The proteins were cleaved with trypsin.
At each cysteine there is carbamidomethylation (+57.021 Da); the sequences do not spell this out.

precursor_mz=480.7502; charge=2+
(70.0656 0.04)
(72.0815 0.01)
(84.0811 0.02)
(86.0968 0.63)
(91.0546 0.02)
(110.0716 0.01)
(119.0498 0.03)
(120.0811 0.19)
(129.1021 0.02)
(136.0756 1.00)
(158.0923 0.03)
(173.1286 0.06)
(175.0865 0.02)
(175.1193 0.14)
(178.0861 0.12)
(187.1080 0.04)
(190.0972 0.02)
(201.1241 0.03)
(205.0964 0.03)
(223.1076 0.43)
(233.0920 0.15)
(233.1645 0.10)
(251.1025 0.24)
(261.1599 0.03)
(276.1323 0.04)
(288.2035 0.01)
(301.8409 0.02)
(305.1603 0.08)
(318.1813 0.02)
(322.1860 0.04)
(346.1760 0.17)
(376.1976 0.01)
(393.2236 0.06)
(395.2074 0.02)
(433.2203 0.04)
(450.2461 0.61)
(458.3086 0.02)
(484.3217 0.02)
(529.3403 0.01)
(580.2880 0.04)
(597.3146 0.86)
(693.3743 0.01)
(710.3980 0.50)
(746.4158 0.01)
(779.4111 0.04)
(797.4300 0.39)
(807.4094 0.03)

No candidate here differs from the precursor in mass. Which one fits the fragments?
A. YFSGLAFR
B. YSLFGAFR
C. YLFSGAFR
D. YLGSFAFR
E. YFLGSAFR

B

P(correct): 99%
Identified fragments: 175.1193 y1+, 322.1860 y2+, 393.2236 y3+, 450.2461 y4+, 597.3146 y5+, 710.3980 y6+, 797.4300 y7+, 251.1025 b2+, 158.0923 y1-NH3+, 305.1603 y2-NH3+, 376.1976 y3-NH3+, 433.2203 y4-NH3+, 580.2880 y5-NH3+, 693.3743 y6-NH3+, 233.0920 b2-H2O+, 346.1760 b3-H2O+, 223.1076 a2+, 173.1286 internal SL-CO, 201.1241 internal SL, 205.0964 internal FG, 233.1645 internal LF-CO, 261.1599 internal LF, 276.1323 internal FGA, 318.1813 internal LFG, 86.0968 immonium L/I, 120.0811 immonium F, 136.0756 immonium Y